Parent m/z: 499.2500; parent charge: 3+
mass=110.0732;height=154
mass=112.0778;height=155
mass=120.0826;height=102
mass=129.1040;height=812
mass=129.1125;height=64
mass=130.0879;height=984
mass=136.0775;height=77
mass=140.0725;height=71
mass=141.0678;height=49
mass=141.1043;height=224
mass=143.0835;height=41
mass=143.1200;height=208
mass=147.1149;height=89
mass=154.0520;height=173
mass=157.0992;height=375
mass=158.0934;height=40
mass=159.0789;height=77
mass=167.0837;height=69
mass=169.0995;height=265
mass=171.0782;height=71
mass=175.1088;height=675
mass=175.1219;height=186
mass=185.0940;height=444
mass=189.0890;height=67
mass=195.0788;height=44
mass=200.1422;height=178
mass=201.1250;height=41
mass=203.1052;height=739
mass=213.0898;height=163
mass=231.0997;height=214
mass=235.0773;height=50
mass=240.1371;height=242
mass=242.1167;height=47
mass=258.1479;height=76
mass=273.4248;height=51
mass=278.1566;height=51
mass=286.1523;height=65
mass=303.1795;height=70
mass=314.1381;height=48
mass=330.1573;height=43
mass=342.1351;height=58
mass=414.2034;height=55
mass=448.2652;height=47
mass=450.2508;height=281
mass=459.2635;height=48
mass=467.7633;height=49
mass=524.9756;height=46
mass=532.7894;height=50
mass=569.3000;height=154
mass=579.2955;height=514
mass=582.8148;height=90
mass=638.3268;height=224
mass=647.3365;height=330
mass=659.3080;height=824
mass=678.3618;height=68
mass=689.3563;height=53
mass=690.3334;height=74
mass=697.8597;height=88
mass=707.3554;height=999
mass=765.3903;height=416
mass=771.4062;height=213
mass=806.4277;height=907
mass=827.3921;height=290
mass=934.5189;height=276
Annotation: F immonium at 120.0826, y1-17 at 158.0934, a2 at 175.1088, y1 at 175.1219, b2-18 at 185.0940, b2 at 203.1052, TE-18 internal at 213.0898, TE internal at 231.0997, EK-18 internal at 240.1371, EK internal at 258.1479, y2-17 at 286.1523, y2 at 303.1795, b3-18 at 314.1381, y3 at 450.2508, y7^2+ at 467.7633, y4 at 579.2955, y9^2+ at 582.8148, y10-18^2+ at 638.3268, y10^2+ at 647.3365, y5-18 at 689.3563, b6 at 690.3334, y11^2+ at 697.8597, y5 at 707.3554, b7-18 at 771.4062, y6 at 806.4277, y7 at 934.5189
Peptide call: TTETEKVQEFQR (prob. 90%)
Modified residues: none
Chemical formula: C63H102N18O24
Precursor mass error: -2.2 ppm
Protein match: RalA-binding protein 1 (RALBP1, Q15311)
Species: Homo sapiens
Measured neutral mass: 1494.728 Da
Order not shown by the fragments: T4-E5

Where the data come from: Sample source (organism): Homo sapiens. The proteins were cleaved with trypsin. Fragmentation | HCD.